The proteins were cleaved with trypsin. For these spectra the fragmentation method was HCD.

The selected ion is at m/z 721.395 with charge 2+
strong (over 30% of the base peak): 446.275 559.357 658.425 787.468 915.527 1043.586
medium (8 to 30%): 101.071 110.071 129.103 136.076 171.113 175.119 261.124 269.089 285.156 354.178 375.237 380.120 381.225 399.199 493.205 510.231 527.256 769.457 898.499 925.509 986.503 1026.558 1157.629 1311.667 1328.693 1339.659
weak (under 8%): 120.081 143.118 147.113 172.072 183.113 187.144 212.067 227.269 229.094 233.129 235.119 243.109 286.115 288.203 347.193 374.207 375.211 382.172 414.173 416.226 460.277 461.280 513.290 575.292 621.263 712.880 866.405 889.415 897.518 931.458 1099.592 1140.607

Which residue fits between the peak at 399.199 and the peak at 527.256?
gap=128.057; residue=glutamine (Q); residue mass=128.059

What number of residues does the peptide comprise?
Length: 13 residues.

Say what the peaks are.
175.119  y1
288.203  y2
375.237  y3
446.275  y4
559.357  y5
658.425  y6
787.468  y7
915.527  y8
1043.586  y9
1157.629  y10
1328.693  y12
171.113  b2
285.156  b3
399.199  b4
527.256  b5
769.457  y7-H2O
897.518  y8-H2O
898.499  y8-NH3
1026.558  y9-NH3
513.290  y9-H2O^2
1140.607  y10-NH3
1311.667  y12-NH3
382.172  b4-NH3
510.231  b5-NH3
866.405  b8-NH3
143.118  a2
712.880  precursor-NH3^2
172.072  int GN
229.094  int NN
243.109  int NQ
286.115  int GNN
414.173  int GNNQ
101.071  immonium Q

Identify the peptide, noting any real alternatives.
IGNNQQEVLASLR
Estimated confidence: near certain, 99%
Could also be: none close

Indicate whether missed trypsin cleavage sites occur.
None were missed.

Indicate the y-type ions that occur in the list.
y1, y2, y3, y4, y5, y6, y7, y8, y9, y10 and y12.

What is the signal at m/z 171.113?
That's b2 at m/z 171.113, in other words the first 2 residues (IG), charge 1+.

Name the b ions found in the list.
b2, b3, b4 and b5.